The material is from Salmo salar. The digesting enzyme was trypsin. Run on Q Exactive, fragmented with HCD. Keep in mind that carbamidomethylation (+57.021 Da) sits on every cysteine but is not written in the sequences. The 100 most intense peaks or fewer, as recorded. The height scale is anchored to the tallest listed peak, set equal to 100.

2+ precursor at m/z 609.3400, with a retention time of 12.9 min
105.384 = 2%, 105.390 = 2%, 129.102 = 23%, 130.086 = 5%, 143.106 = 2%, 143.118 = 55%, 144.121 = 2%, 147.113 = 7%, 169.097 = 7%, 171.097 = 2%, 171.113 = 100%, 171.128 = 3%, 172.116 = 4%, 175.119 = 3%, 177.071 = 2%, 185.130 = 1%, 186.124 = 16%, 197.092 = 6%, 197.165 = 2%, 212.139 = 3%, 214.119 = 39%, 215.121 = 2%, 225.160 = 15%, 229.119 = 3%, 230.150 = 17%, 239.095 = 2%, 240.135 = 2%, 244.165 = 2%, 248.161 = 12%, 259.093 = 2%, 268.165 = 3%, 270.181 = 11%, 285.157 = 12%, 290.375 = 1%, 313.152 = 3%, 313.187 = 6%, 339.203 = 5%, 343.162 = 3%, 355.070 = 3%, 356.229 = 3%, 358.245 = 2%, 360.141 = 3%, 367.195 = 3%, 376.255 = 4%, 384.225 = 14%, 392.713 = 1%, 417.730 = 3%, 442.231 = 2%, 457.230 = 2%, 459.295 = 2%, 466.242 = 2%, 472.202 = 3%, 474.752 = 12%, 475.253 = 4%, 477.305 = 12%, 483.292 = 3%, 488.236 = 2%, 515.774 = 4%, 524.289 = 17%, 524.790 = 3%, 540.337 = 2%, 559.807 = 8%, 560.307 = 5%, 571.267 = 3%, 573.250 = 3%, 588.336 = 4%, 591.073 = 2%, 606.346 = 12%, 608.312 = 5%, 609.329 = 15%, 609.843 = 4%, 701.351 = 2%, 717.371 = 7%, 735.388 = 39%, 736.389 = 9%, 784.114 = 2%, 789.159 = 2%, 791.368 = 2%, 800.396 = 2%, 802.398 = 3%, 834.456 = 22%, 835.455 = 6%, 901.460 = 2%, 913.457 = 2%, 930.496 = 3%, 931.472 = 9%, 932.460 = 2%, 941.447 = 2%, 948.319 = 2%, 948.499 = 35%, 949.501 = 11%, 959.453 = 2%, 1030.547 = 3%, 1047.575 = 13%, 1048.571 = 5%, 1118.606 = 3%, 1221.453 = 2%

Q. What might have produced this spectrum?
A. VAVNVEETKTK
Probability correct: 99%

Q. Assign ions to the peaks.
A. 129.102 = y1-H2O | 130.086 = y1-NH3 | 143.118 = a2 | 144.121 = a2 isotope | 147.113 = y1 | 171.113 = b2 | 172.116 = b2 isotope | 186.124 = internal VN-CO | 214.119 = internal VN | 215.121 = internal VN isotope | 229.119 = internal VE | 230.150 = y2-H2O | 248.161 = y2 | 259.093 = internal EE | 270.181 = b3 | 285.157 = internal AVN | 313.187 = internal VNV | 343.162 = internal NVE | 356.229 = a4 | 358.245 = y3-H2O | 360.141 = internal EET | 367.195 = b4-NH3 | 376.255 = y3 | 384.225 = b4 | 417.730 = y7++ | 442.231 = internal VNVE | 459.295 = y4-H2O | 466.242 = y8-NH3++ | 472.202 = internal NVEE | 474.752 = y8++ | 475.253 = y8++ isotope | 477.305 = y4 | 483.292 = b5 | 488.236 = internal EETK | 515.774 = y9-NH3++ | 524.289 = y9++ | 524.790 = y9++ isotope | 559.807 = y10++ | 560.307 = y10++ isotope | 588.336 = y5-H2O | 606.346 = y5 | 717.371 = y6-H2O | 735.388 = y6 | 736.389 = y6 isotope | 834.456 = y7 | 835.455 = y7 isotope | 930.496 = y8-H2O | 931.472 = y8-NH3 | 948.499 = y8 | 949.501 = y8 isotope | 1030.547 = y9-NH3 | 1047.575 = y9 | 1048.571 = y9 isotope | 1118.606 = y10